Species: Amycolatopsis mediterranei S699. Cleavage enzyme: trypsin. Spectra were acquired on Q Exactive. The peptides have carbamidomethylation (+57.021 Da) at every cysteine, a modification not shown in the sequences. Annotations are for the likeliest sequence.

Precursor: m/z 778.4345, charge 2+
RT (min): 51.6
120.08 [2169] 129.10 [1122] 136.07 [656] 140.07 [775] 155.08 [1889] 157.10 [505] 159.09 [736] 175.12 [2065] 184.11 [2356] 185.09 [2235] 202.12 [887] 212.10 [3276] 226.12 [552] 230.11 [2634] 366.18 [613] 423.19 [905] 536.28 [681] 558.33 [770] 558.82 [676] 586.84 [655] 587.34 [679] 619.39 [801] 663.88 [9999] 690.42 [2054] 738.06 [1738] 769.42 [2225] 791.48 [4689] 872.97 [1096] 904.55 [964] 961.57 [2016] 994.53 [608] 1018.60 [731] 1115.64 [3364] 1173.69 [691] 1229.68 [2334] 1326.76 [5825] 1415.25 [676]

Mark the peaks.
Imm-F at 120.08; internal PG at 155.08; y1 at 175.12; a2 at 202.12; b2-H2O at 212.10; b2 at 230.11; b4-H2O at 366.18; b5-H2O at 423.19; y11^2+ at 558.33; y12^2+ at 586.84; y12^2+ 13C at 587.34; y5 at 619.39; y14^2+ at 663.88; y6 at 690.42; parent-H2O^2+ at 769.42; y7 at 791.48; y8 at 904.55; y9 at 961.57; y10 at 1018.60; y11 at 1115.64; y13 at 1229.68; y14 at 1326.76

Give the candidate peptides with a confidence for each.
#1 QTPGGPGGITAALFLR: 99%

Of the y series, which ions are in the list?
y1, y5, y6, y7, y8, y9, y10, y11, y12, y13 and y14.

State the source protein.
Probable cytosol aminopeptidase (RAM_05400, A0A9R0NRZ9), residues 412 to 427.